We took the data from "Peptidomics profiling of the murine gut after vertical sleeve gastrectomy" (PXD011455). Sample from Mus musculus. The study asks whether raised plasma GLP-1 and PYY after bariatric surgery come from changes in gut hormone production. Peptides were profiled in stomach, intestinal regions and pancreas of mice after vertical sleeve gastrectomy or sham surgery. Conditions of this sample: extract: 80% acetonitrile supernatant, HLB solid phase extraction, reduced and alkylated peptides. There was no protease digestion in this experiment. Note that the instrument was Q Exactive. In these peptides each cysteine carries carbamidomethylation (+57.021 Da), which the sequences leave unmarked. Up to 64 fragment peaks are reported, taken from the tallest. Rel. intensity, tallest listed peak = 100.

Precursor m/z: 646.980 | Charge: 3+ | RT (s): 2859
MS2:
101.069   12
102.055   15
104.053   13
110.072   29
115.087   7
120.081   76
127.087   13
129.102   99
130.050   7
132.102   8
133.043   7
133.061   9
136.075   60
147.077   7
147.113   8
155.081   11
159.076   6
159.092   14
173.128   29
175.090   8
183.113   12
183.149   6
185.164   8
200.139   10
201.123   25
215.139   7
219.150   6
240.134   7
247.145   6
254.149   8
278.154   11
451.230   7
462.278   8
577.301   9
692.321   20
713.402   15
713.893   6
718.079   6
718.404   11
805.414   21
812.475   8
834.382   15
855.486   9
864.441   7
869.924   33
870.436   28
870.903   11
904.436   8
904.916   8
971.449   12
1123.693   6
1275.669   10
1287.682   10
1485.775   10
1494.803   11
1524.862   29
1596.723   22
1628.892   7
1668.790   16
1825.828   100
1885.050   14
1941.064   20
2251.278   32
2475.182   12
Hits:
* LSAAGRDEGNYLDDALMK	confident, 99%
PTMs: none | Elemental formula: C81H131N23O30S | Calculated monoisotopic mass: 1937.9153 Da | Matched intensity: 49% | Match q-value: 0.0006 | Protein match: Annexin A4 (Anxa4, P97429) | Position in protein: 155-172
Peak labels:
ion	m/z
imm(E)	102.055
imm(M)	104.053
y1-H2O	129.102
imm(Y)	136.075
y1	147.113
a2	173.128
b2-H2O	183.113
b2	201.123
b3-H2O	254.149
y2	278.154
y4	462.278
y5	577.301
y6	692.321
y7	805.414
y15(2+)	834.382
y16(2+)	869.924
y17-NH3(2+)	904.916
b10	971.449
y14	1596.723
y17	1825.828